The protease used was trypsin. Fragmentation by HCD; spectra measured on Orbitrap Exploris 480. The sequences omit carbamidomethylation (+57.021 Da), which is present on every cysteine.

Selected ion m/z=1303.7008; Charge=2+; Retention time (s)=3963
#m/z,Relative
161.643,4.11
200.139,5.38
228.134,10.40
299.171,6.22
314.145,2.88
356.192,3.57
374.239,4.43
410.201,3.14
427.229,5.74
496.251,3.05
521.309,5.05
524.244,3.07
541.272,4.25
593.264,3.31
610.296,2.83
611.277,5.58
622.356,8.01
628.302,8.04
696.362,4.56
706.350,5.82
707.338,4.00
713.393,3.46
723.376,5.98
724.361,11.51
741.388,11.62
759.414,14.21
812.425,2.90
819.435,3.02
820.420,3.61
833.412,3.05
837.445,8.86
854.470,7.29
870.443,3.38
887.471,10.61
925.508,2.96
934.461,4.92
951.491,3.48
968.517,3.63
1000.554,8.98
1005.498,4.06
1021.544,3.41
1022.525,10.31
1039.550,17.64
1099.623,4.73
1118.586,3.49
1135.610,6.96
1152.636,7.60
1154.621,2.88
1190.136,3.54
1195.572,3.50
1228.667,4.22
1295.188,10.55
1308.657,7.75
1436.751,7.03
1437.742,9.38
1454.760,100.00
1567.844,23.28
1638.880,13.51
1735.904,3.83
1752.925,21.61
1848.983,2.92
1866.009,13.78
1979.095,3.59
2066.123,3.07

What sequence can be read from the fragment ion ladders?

Precursor at m/z 1303.7008 and 2+, hence neutral mass 2605.387 Da.

y series read C-terminus first; origin at water plus a proton (19.018):
y(n) 374.239: +355.221 = a gap, left open
y(n) 521.309: +147.070 = F
y(n) 622.356: +101.047 = T
y(n) 759.414: +137.058 = H
y(n) 887.471: +128.057 = Q
y(n) 1000.554: +113.083 = L/I
y(n) 1099.623: +99.069 = V
y(n) 1228.667: +129.044 = E
y(n) 1454.760: +226.093 = possibly E + P (order not shown)
y(n) 1567.844: +113.084 = L/I
y(n) 1638.880: +71.036 = A
y(n) 1752.925: +114.045 = N
y(n) 1866.009: +113.084 = L/I
y(n) 1979.095: +113.086 = L/I
y(n) 2066.123: +87.028 = S
Taking the last y ion from MH+ leaves 540.27 = a gap, left open

b series, read from the N-terminus, starting from a proton (1.007):
b2 228.134: +227.127 = possibly A + R, or L/I + N, or Q + V (order not shown)
b3 299.171: +71.037 = A
b4 356.192: +57.021 = G
b5 427.229: +71.037 = A
b6 541.272: +114.043 = N
b7 628.302: +87.030 = S
b8 741.388: +113.086 = L/I
b9 854.470: +113.082 = L/I
b10 968.517: +114.047 = N
b11 1039.550: +71.033 = A
b12 1152.636: +113.086 = L/I

These steps get as far as {227.127}AGANSLLNAL{226.093}EVLQHTF{355.221}, leaving the gaps open. L is written for L/I.

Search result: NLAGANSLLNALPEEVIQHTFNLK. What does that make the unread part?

227.127 = NL (calculated 227.127)
226.093 = PE (calculated 226.095)
355.221 = NLK (calculated 355.222)
Total: 2605.386 Da calculated, 2605.387 Da from the precursor.

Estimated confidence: 99%
Assignments: a2 200.139; b2 228.134; b3 299.171; int. AGAN 314.145; b4 356.192; y3 374.239; b5-NH3 410.201; b5 427.229; y4 521.309; b6-NH3 524.244; b6 541.272; b7-H2O 610.296; b7-NH3 611.277; y5 622.356; b7 628.302; a8 713.393; b8-H2O 723.376; b8-NH3 724.361; b8 741.388; y6 759.414; b9-NH3 837.445; b9 854.470; y7-NH3 870.443; y7 887.471; b10-NH3 951.491; b10 968.517; y8 1000.554; b11-H2O 1021.544; b11-NH3 1022.525; b11 1039.550; y9 1099.623; b12-NH3 1135.610; b12 1152.636; y21++ 1154.621; y22++ 1190.136; y10 1228.667; precursor-NH3++ 1295.188; y12-H2O 1436.751; y12-NH3 1437.742; y12 1454.760; y13 1567.844; y14 1638.880; y15-NH3 1735.904; y15 1752.925; y16-NH3 1848.983; y16 1866.009; y17 1979.095; y18 2066.123